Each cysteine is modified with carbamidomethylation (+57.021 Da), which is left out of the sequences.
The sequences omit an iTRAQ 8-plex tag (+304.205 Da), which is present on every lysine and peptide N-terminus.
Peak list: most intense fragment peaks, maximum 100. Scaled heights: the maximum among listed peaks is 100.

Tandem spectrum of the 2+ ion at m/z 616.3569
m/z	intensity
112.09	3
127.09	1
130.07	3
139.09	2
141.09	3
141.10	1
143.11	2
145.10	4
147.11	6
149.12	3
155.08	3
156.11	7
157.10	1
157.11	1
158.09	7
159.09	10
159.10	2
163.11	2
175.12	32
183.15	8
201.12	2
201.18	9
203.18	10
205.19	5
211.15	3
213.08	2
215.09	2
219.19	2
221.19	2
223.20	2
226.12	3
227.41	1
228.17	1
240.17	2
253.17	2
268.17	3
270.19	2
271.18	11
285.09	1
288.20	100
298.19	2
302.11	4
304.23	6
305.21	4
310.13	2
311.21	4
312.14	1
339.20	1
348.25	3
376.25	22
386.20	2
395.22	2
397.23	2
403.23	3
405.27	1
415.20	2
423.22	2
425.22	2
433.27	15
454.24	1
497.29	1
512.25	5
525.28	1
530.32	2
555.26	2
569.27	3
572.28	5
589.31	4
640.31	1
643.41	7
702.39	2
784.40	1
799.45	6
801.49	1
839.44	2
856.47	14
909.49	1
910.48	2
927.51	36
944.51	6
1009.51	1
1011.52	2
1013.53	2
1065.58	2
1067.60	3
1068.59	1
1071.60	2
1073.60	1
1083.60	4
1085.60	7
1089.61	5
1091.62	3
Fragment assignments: 175.12: y1, 288.20: y2, 403.23: y3, 589.31: y4, 702.39: y5, 799.45: y6, 856.47: y7, 376.25: b1, 433.27: b2, 530.32: b3, 643.41: b4, 944.51: b6, 157.11: y1-H2O, 158.09: y1-NH3, 270.19: y2-H2O, 271.18: y2-NH3, 386.20: y3-NH3, 572.28: y4-NH3, 839.44: y7-NH3, 348.25: a1, 405.27: a2, 127.09: int(GP-CO), 155.08: int(GP), 183.15: int(PI-CO), 211.15: int(PI), 268.17: int(GPI), 302.11: int(WD), 415.20: int(IWD), 454.24: int(GPIW), 512.25: int(PIWD), 112.09: imm R-NH3, 159.09: imm W
Proposed peptide: AGPIWDLR
Assignment confidence: 0.99
Mods: only the fixed ones; Calculated monoisotopic mass: 1230.7028 Da; Intensity explained: 60%; Bond coverage: 7 of 7; Measured neutral mass: 1230.699 Da

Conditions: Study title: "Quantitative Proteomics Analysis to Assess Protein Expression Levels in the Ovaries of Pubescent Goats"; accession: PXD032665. Sample source (organism): Capra hircus. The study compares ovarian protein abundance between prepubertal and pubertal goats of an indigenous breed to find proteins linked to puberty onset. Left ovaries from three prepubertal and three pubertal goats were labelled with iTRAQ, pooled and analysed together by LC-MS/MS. The sample: strain: Anhui white goat; material: ovary; itraq mix: prepubertal and pubertal ovaries. Digestion was done with trypsin. Mass spectrometer: Q Exactive HF.